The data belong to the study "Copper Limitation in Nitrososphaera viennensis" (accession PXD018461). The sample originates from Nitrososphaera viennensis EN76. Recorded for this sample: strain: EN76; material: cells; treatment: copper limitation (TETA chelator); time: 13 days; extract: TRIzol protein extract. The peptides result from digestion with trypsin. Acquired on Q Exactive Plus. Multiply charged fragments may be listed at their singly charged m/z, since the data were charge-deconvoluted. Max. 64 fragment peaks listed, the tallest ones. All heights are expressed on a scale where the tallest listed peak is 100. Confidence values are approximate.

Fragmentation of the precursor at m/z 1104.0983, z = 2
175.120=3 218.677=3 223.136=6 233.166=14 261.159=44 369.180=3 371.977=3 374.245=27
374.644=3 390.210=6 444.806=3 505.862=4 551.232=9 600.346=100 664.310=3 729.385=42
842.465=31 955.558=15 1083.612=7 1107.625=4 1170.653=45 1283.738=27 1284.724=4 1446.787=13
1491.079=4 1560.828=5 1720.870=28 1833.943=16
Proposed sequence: FIIIC(+57.02)NYLSQIIEPIQSR
Chance of being right: 0.99
Could also be: -
PTMs: carbamidomethylation on C5
Chemical formula: C101H163N25O28S
Monoisotopic mass: 2206.1820 Da
Mass error: +0.0 ppm
Backbone bonds with an ion: 14 of 17
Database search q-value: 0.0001
From protein: Replication factor C small subunit (rfcS, A0A060HG31)
Location: 149-166
Taxon: Nitrososphaera viennensis
Precursor neutral mass: 2206.182 Da
Explained peaks: 175.120: y1 | 233.166: a2 | 261.159: b2 | 374.245: b3 | 390.210: y3 | 551.232: internal IC(+57.02)NY | 600.346: y5 | 729.385: y6 | 842.465: y7 | 955.558: y8 | 1083.612: y9 | 1170.653: y10 | 1283.738: y11 | 1446.787: y12 | 1560.828: y13 | 1720.870: y14 | 1833.943: y15